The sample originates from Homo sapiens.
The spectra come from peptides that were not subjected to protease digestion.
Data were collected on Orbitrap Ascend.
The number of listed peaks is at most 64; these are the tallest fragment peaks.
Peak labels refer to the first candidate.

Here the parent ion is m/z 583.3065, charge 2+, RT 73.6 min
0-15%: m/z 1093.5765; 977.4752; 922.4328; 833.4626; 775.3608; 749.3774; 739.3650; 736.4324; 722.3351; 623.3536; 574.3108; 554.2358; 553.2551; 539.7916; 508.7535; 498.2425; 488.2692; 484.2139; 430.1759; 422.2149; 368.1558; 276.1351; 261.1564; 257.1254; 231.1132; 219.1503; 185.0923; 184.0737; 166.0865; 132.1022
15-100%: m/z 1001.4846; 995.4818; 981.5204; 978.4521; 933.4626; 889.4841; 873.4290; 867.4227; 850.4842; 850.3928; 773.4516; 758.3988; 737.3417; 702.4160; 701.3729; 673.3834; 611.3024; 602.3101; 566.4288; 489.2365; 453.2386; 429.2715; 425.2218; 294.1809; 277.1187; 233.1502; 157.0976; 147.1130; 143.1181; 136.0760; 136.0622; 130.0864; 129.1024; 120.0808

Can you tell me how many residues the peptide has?
The peptide has 11 residues.

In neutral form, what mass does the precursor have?
Computed: 1164.598 Da. Method: (m/z − 1.00728) × 2.

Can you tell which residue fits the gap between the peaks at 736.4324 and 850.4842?
Gap: 114.0518 | Match: asparagine (N) | Residue mass: 114.0429

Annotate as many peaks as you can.
132.1022 y1 +I
233.1502 y2 +T
429.2715 y4 +PV
623.3536 y6 +GH
736.4324 y7 +I
850.4842 y8 +N
981.5204 y9 +M
539.7916 y10^2 +P
185.0923 b2 +SP
430.1759 b4 +MN
737.3417 b7 +IGH
933.4626 b9 +PV
508.7535 b10-18^2
157.0976 a2

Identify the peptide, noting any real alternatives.
SPMNIGHPVTI
Estimated confidence: 99%
Alternative assignments: n/a
Likely also present: RLSMNVGDQF, charge 2, m/z 583.79; its peaks: y1 166.0865, b4 488.2692, b5 602.3101, b6 701.3729, b7 758.3988, b8 873.4290, b9 1001.4846